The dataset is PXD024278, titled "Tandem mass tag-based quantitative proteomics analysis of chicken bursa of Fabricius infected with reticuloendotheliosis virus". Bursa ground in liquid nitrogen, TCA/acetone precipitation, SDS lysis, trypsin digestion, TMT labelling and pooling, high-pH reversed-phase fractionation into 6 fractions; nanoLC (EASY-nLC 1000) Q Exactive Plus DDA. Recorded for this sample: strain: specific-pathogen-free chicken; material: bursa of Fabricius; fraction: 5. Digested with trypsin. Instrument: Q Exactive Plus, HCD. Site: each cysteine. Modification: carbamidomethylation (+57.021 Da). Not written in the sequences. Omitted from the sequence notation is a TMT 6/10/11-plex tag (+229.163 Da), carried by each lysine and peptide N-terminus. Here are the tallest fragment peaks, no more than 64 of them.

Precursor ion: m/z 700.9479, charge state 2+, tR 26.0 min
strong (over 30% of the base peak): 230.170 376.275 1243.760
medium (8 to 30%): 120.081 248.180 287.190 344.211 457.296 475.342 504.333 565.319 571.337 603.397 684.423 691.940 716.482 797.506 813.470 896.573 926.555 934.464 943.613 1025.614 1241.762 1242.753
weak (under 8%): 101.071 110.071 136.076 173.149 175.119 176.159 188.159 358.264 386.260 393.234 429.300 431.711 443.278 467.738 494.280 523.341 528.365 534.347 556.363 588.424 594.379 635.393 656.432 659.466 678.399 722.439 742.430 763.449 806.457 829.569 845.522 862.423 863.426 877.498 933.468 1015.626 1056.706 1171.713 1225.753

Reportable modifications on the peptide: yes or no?
No, there is none to report.

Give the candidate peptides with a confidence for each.
* GVGLGEALVK 0.99

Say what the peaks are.
376.275 is y1, 475.342 is y2, 588.424 is y3, 659.466 is y4, 845.522 is y6, 1015.626 is y8, 287.190 is b1, 386.260 is b2, 443.278 is b3, 556.363 is b4, 742.430 is b6, 813.470 is b7, 926.555 is b8, 1025.614 is b9, 358.264 is a2, 528.365 is a4, 691.940 is prec-H2O^2+, 230.170 is intact tag

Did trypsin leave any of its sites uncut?
Count: 0.